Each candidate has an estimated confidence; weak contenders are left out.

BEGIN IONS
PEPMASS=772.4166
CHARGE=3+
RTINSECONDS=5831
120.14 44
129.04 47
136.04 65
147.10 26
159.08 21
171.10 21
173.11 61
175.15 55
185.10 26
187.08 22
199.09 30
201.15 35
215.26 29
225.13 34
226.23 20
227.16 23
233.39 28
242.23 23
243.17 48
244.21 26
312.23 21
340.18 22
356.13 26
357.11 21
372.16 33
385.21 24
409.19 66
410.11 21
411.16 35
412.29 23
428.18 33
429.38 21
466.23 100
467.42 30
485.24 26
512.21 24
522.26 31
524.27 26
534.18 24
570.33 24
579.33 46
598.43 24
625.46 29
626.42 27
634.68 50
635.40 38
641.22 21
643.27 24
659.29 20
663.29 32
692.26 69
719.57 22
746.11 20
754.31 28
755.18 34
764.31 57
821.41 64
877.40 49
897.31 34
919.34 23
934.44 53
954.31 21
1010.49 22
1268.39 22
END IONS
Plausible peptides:
  TTNTHTLQIEEILELLPH(+57.02)R (0.35)
  TTNTHTLQIEEILE(+57.02)LLPHR (0.20)
  (+57.02)-TTNTHTLQIEEILELLPHR (0.10)
  other (0.35)
Peak assignments for the leading candidate: 466.23 [y3] | 692.26 [y5] | 821.41 [y6] | 175.15 [y1] | 934.44 [y7] | 634.68 [b11++] | 579.33 [y4] | 411.16 [y6++] | 897.31 [b8] | 467.42 [y3 M+1] | 524.27 [y8++] | 185.10 [b2-H2O or y2++] | 570.33 [b10++] | 385.21 [b7++] | 1268.39 [b11] | 1010.49 [b9]

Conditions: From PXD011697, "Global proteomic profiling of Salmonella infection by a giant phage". The sample originates from Salmonella phage SPN3US. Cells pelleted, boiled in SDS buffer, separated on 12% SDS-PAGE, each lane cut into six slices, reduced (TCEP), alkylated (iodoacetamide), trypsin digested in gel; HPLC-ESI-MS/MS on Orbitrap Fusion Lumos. Recorded for this sample: material: cells; medium: M9CA medium with glucose. Enzyme: trypsin. Acquired on Orbitrap Fusion Lumos. The fragment scans are low resolution (about ±0.5 m/z).